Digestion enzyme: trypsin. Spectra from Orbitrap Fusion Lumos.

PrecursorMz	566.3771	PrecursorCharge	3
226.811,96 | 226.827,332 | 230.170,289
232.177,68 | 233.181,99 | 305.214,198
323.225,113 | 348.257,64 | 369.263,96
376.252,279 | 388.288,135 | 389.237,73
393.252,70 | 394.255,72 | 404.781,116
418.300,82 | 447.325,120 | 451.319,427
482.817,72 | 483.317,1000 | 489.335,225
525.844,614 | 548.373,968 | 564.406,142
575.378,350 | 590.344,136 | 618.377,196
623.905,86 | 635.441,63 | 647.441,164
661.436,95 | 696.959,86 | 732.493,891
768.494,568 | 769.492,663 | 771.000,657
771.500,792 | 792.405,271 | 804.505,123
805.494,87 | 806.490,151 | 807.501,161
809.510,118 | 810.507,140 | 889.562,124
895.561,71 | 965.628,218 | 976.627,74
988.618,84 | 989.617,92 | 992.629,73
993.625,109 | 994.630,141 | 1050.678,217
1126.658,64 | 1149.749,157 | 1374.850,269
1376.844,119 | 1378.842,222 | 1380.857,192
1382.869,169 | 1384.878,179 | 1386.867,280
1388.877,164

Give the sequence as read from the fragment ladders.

The precursor appears at m/z 566.3771 with charge 3+; its neutral mass is 1696.109 Da.

Series: y; read from: C-terminus; start: water plus a proton (19.018):
y1 451.319: +432.301 = K(+304.21)
y2 548.373: +97.054 = P
y3 647.441: +99.068 = V
y5 889.562: +242.121 = a gap (could be E + L/I, or N + Q, in either order)
Last y ion to MH+: 807.55 = a gap (could be A + K(+304.21), after taking off the terminal +304.21, in either order)

We read the b series from the N-terminus, starting from a proton (1.007):
b1 376.252: +375.245 = A with the terminal +304.21
b? 1050.678: +674.426 = an unresolved gap
b? 1149.749: +99.071 = V
Delta (MH+ - H2O - last b): 529.36 = a gap (could be K(+304.21) + P, in either order)

b 376.252 plus y 889.562 differs from the neutral mass plus two protons by 432.31 = K(+304.21)

So far the sequence reads (tmtpro)-AK(tmtpro)[242.121]VPK(tmtpro), with masses in place of the unread parts.

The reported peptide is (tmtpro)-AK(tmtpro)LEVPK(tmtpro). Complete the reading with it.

242.121 = LE (calculated 242.127)
Calculated mass 1696.107 Da; observed 1696.109 Da.

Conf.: almost certain
What each peak is: {"whole tag": 305.214, "a1": 348.257, "b1": 376.252, "b2²⁺": 404.781, "y1": 451.319, "b4²⁺": 525.844, "y2": 548.373, "b5²⁺": 575.378, "b6²⁺": 623.905, "y3": 647.441, "y6²⁺": 661.436, "y5": 889.562, "b4": 1050.678, "b5": 1149.749}